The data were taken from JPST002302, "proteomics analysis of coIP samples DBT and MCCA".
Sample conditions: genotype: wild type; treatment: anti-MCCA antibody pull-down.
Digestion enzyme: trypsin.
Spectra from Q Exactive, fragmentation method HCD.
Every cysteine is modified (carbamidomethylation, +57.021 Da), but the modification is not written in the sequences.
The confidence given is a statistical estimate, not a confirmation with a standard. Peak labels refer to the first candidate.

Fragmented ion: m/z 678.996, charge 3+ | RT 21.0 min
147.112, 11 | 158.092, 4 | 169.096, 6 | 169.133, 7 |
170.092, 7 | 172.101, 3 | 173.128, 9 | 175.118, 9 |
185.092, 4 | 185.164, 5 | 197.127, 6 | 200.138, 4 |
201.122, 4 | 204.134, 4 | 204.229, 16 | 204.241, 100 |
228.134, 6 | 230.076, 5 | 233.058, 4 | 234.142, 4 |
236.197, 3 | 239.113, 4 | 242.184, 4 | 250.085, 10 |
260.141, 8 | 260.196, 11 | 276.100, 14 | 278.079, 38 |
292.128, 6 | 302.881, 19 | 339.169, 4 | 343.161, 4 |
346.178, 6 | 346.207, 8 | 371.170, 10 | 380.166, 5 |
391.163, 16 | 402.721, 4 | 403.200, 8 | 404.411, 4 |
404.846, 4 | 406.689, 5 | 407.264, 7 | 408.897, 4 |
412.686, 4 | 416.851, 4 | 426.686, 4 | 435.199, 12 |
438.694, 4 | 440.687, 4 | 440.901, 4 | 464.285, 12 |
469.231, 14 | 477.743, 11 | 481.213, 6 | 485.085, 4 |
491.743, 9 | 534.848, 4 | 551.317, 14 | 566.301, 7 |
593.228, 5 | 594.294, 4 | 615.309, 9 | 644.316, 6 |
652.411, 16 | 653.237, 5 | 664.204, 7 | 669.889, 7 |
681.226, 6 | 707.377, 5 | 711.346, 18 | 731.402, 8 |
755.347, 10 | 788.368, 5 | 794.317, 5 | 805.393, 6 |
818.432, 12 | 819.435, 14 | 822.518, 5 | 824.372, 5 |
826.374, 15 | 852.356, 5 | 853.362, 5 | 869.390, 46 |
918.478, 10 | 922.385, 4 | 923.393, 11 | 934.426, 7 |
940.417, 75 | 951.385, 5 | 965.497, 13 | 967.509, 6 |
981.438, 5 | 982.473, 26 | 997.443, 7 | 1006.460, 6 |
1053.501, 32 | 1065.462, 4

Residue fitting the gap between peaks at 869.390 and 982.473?
The separation is 113.083, consistent with leucine or isoleucine (L/I) at residue mass 113.084.

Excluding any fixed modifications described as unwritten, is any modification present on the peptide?
Yes. Modification(s): oxidation on M3.

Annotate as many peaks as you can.
y1 = 147.11 | y2 = 260.20 | y3 = 407.26 | y3++ = 204.13 | y4 = 464.29 | y5 = 551.32 | y6 = 711.35 | y7 = 826.37 | y8 = 940.42 | y9 = 1053.50 | b3 = 276.10 | b7 = 755.35 | b8 = 869.39 | b8++ = 435.20 | b9 = 982.47 | b9++ = 491.74 | y2-H2O = 242.18 | y8-NH3 = 923.39 | b4-H2O = 371.17 | b8-CH4SO = 805.39 | b8-NH3 = 852.36 | b8-NH3++ = 426.69 | b9-CH4SO = 918.48 | internal SGF = 292.13 | internal IND = 343.16 | internal HQN = 380.17 | internal THQN = 481.21 | b8-NH3 isotope = 853.36

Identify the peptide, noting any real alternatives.
  GAM(+15.99)ITHQNIINDCSGFIK [99%]

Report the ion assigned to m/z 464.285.
m/z 464.285, ion y4, the last 4 residues (GFIK), charge 1+.

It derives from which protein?
Long-chain-fatty-acid--CoA ligase 1 (Acsl1, P41216), residues 286 to 303.